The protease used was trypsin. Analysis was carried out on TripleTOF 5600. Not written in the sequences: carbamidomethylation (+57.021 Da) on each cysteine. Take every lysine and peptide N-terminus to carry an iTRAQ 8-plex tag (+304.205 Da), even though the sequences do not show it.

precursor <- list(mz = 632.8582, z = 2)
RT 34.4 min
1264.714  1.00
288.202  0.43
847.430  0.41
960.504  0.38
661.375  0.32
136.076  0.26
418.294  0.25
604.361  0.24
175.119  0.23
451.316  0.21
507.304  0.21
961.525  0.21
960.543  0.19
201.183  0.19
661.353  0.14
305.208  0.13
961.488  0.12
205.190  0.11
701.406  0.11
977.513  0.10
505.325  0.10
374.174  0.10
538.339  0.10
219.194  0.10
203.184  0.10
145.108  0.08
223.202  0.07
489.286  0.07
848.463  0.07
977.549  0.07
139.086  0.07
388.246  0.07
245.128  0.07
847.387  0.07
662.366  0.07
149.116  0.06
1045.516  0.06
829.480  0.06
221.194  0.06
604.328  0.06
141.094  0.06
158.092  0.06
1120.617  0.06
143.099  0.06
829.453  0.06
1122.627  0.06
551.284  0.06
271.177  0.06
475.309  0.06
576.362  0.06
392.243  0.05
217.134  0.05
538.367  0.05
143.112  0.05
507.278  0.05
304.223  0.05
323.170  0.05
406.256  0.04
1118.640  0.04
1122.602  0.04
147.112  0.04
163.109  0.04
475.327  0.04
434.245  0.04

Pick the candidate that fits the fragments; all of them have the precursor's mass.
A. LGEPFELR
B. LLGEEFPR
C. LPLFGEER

A, sequence LGEPFELR. Series b and y, matched ions: 9 for A, 3 for B and 3 for C.

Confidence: 99%
Identified fragments: y1 = 175.119; y2 = 288.202; y5 = 661.375; y7 = 847.430; b1 = 418.294; b2 = 475.327; b3 = 604.361; b4 = 701.406; b6 = 977.513; y1-NH3 = 158.092; y2-NH3 = 271.177; a3 = 576.362; precursor = 1264.714; internal-EPF = 374.174